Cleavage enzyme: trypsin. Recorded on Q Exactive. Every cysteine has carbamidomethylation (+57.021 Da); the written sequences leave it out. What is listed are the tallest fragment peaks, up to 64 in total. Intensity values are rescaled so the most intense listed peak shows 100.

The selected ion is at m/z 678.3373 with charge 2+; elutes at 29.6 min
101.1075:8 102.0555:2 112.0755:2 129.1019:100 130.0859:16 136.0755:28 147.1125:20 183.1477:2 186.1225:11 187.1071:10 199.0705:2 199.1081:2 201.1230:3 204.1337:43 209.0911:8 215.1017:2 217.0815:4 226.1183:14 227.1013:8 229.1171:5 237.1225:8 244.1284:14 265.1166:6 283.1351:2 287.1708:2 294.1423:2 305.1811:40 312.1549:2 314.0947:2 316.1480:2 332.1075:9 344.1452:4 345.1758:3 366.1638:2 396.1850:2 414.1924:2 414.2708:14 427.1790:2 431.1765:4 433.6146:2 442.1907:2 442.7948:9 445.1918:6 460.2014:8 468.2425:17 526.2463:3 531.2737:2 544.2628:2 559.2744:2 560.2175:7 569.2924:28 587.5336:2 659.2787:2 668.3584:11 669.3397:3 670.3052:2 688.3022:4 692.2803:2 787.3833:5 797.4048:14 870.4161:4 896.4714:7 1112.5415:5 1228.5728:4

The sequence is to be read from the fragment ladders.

Precursor record: m/z 678.3373 | charge 2+ | neutral mass 1354.660 Da.

y ladder (C-terminus first), start = water + proton (19.018):
y1 147.1125: +128.0947 = K
y2 204.1337: +57.0212 = G
y3 305.1811: +101.0474 = T
y4 468.2425: +163.0614 = Y
y5 569.2924: +101.0499 = T
y6 668.3584: +99.0660 = V
y7 797.4048: +129.0464 = E
y8 896.4714: +99.0666 = V
y10 1112.5415: +216.0701 = a gap, perhaps D + T, or E + S
From the final y ion to the full peptide (MH+): 243.13 = a gap, perhaps D + K, or R + S

The b-ion series, read from the N-terminus, with a start of 1.007 (one proton):
b2 244.1284: +243.1211 = a gap, perhaps D + K, or R + S
b3 345.1758: +101.0474 = T
b4 460.2014: +115.0256 = D
b5 559.2744: +99.0730 = V
b7 787.3833: +228.1089 = a gap, perhaps D + L/I, or E + V, or M + P

Sequence with mass gaps: <gap 243.1211>TDVEVTYTGK.

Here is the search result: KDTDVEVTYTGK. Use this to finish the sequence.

Gap 243.1211 -> KD (243.122)
Peptide mass: 1354.662 Da (calculated).

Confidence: 0.99
Marked peaks: 101.1075 a1, 102.0555 imm E, 129.1019 y1-H2O, 130.0859 y1-NH3, 136.0755 imm Y, 147.1125 y1, 186.1225 y2-H2O, 187.1071 y2-NH3, 199.0705 internal DT-H2O, 201.1230 internal VT, 204.1337 y2, 215.1017 internal DV, 217.0815 internal DT, 226.1183 b2-H2O, 227.1013 b2-NH3, 229.1171 internal VE, 237.1225 internal TY-CO, 244.1284 b2, 265.1166 internal TY, 287.1708 y3-H2O, 305.1811 y3, 314.0947 internal DTD-H2O, 316.1480 internal TDV, 332.1075 internal DTD, 344.1452 internal DVE, 345.1758 b3, 366.1638 internal TYT, 431.1765 internal DTDV, 442.1907 b4-H2O, 445.1918 internal TDVE, 460.2014 b4, 468.2425 y4, 526.2463 b9 2+, 531.2737 a5, 559.2744 b5, 569.2924 y5, 668.3584 y6, 669.3397 parent-H2O 2+, 670.3052 b6-H2O, 787.3833 b7, 797.4048 y7, 870.4161 b8-H2O, 896.4714 y8, 1112.5415 y10